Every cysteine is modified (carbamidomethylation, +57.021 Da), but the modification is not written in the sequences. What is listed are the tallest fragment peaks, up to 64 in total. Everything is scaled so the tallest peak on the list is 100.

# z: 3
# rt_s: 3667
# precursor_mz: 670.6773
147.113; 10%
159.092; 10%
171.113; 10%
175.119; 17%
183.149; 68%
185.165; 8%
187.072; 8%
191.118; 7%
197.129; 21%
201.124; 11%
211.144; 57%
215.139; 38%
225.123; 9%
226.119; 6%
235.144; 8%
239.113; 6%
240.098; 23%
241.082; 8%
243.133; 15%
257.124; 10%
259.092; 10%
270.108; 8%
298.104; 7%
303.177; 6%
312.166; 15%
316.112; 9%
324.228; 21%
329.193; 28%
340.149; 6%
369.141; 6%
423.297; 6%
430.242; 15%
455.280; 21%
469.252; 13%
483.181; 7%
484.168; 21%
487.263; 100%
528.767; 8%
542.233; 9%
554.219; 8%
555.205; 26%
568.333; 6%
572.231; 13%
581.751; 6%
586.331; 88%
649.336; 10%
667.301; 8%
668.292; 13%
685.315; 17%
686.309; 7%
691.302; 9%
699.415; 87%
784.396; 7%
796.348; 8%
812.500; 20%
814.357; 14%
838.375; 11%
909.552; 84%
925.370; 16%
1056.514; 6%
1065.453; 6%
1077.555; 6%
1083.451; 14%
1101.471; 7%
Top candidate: QQEDALEEGTPIIVGTPGR
Confidence: very strong
Competing matches: none close
Mods: none | Monoisotopic mass: 2009.0065 Da | Intensity explained: 81% | Bonds covered: 12 of 18 | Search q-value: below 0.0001 | Observed mass: 2009.010 Da | Residues whose order the peaks leave open: E3-A5, E8-T10, P17-G18
Peak annotations: 175.12 (y1), 183.15 (int(PI-CO)), 187.07 (int(DA)), 211.14 (int(PI)), 215.14 (int(LE-CO)), 225.12 (int(LE-H2O)), 239.11 (b2-H2O), 240.10 (b2-NH3), 241.08 (int(EE-H2O)), 243.13 (int(LE)), 257.12 (b2), 259.09 (int(EE)), 298.10 (int(EDA-H2O)), 312.17 (y3-NH3), 316.11 (int(EDA)), 324.23 (int(PII)), 329.19 (y3), 369.14 (b3-NH3), 423.30 (int(PIIV)), 430.24 (y4), 455.28 (y9++), 469.25 (y5-H2O), 483.18 (b4-H2O), 484.17 (b4-NH3), 487.26 (y5), 554.22 (b5-H2O), 555.21 (b5-NH3), 572.23 (b5), 586.33 (y6), 667.30 (b6-H2O), 668.29 (b6-NH3), 685.32 (b6), 699.42 (y7), 796.35 (b7-H2O), 812.50 (y8), 814.36 (b7), 909.55 (y9), 1083.45 (b10-H2O), 1101.47 (b10)

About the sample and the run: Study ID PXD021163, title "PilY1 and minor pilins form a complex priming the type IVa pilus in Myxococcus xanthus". The analysed material came from Myxococcus xanthus DK 1622. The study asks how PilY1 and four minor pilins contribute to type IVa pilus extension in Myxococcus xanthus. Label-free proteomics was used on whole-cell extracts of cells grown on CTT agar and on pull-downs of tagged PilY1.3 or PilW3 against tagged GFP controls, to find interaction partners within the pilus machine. Sample details: strain: DK1622 derivative. Enzymatic digestion was performed using trypsin. Mass spectrometer: Q Exactive.